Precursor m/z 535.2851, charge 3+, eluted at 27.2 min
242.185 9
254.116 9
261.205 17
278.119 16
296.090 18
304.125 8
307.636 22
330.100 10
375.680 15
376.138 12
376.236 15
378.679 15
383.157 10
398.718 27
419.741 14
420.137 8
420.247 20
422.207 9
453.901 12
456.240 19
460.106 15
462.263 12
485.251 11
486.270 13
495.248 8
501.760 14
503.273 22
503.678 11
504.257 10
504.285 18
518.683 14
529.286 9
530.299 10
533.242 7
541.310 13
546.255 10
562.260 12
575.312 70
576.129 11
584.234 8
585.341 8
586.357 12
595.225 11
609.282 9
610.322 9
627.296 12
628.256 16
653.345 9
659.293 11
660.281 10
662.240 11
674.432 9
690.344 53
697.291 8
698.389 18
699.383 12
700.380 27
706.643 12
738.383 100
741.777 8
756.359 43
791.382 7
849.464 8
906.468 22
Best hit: AGDVLKNPAYAETVR
Assignment confidence: 0.90
Alternatives: none
Modified residues: none
Chemical formula: C70H114N20O23
Calculated monoisotopic mass: 1602.8366 Da
Explained intensity: 28%
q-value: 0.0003
Protein match: Glutathione hydrolase proenzyme (CCNA_00565, A0A0H3C5S0)
Protein's organism: Caulobacter vibrioides
Neutral mass: 1602.833 Da
Order taken from the database: A1-L5, K6-N7, P8-A9, E12-R15
Ions assigned: 456.240 = b5; 486.270 = y4-H2O; 501.760 = y9-H2O^2; 504.285 = y4; 529.286 = prec-H2O^3; 575.312 = y5; 698.389 = b7; 738.383 = y6; 906.468 = y8

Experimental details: The origin of the sample is Caulobacter vibrioides NA1000. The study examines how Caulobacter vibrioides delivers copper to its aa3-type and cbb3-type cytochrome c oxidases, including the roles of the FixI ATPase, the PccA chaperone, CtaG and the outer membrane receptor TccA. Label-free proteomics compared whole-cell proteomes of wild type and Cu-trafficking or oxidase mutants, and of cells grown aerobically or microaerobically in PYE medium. Sample conditions: strain: NA1000; material: whole cells. The peptides result from digestion with trypsin. Instrument | timsTOF Pro.